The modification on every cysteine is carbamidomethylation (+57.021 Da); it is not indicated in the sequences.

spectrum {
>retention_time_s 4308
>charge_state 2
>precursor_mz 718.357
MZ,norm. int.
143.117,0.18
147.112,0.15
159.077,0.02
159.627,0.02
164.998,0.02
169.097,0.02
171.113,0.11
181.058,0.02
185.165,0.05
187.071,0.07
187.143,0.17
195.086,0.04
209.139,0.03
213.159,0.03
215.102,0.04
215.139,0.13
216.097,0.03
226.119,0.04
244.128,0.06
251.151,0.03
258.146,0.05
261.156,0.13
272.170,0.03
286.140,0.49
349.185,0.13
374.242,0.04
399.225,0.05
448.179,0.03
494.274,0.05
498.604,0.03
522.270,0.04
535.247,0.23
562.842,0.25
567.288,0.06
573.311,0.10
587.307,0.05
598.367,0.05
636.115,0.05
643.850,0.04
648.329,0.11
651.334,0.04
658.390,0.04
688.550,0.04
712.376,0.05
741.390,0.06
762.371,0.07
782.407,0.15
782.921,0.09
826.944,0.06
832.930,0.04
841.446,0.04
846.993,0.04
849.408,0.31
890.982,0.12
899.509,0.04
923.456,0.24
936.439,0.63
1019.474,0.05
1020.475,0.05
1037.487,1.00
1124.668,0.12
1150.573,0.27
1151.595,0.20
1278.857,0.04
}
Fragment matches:
y_3 +SSR	349.185
y_5 +GE	535.247
y_6 +L	648.329
y_7 +N	762.371
y_8 +S	849.408
y_9 +S	936.439
y_10 +T	1037.487
y_11 +L	1150.573
b_2 +AD	187.071
b_3 +V	286.140
b_4 +L	399.225
b_6 +TS	587.307
y_10-H2O	1019.474
a_2	159.077
a_3	258.146
internal LG-CO	143.117
internal LG	171.113
internal VL-CO	185.165
internal LT-CO	187.143
internal VL	213.159
internal DV	215.102
internal LT	215.139
y_10-H2O isotope	1020.475
ID: ADVLTSSNLGESSR
Confidence: 99%
Modified residues: none | Matched intensity: 61% | Bonds covered: 9 of 13 | Species: Bdellovibrio bacteriovorus | Neutral mass: 1434.699 Da | Residues whose order the peaks leave open: A1-D2, G10-E11, S12-R14

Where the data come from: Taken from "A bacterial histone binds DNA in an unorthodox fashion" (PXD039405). Recorded for this sample: organism: Bdellovibrio bacteriovorus; material: cells; extract: whole cell extract; method: Q Exactive, HCD, 120 min gradient. Proteolysis: trypsin. Fragment ions were generated by HCD.